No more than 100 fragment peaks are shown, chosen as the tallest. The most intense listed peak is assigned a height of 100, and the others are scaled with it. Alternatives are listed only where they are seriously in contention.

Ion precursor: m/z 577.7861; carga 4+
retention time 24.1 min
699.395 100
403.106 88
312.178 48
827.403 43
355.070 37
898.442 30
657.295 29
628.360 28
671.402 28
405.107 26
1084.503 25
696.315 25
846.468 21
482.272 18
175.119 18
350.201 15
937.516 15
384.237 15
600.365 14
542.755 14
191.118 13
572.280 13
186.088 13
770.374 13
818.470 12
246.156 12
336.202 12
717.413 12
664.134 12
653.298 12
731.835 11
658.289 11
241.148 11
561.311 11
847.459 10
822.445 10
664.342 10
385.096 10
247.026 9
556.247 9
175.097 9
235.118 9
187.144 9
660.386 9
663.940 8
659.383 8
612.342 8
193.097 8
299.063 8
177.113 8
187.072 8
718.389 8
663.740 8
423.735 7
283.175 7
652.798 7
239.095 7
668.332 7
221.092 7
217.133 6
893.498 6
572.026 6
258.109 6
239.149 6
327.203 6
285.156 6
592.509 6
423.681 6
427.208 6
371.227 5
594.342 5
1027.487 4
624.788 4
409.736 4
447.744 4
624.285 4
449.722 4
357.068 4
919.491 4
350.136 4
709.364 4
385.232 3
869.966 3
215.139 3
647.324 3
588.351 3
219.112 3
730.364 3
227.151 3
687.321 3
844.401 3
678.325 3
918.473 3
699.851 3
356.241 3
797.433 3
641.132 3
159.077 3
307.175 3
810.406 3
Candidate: ARGVPFAFASGYGEAGLTEDHR 99%
PTMs: none
Calculated mass: 2307.1032 Da
Intensity explained: 53%
Backbone bonds with an ion: 18 of 21
Source protein: Single domain receiver protein MrrA (mrrA, A0A0H3CCE3)
Residues: 75-96
Protein's organism: Caulobacter vibrioides
Order not fixed by the main ion series: A1-V4
Marked peaks:
175.12	y(1)
312.18	y(2)
427.21	y(3)
556.25	y(4)
186.09	y(4)^3
657.30	y(5)
770.37	y(6)
827.40	y(7)
898.44	y(8)
449.72	y(8)^2
1027.49	y(9)
1084.50	y(10)
542.76	y(10)^2
624.29	y(11)^2
652.80	y(12)^2
696.32	y(13)^2
731.84	y(14)^2
384.24	b(4)
241.15	b(5)^2
628.36	b(6)
699.40	b(7)
350.20	b(7)^2
846.47	b(8)
423.74	b(8)^2
356.24	a(4)
600.37	a(6)
671.40	a(7)
818.47	a(8)
159.08	internal AS
187.07	internal GE
187.14	internal LT-CO
191.12	internal FA-CO
193.10	internal GY-CO
215.14	internal LT
219.11	internal FA
221.09	internal GY
258.11	internal GEA
350.14	internal YGE
624.79	y(11)^2+i

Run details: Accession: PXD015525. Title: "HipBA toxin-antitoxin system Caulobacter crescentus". The sample under study is from Caulobacter vibrioides NA1000. Experimental condition: strain: NA1000; material: cells; genotype: wild type; time: exponential phase; medium: PYE; extract: SCX fraction, IMAC phosphopeptide enrichment. Proteins were digested with trypsin. Mass spectrometer Q Exactive, fragmentation HCD.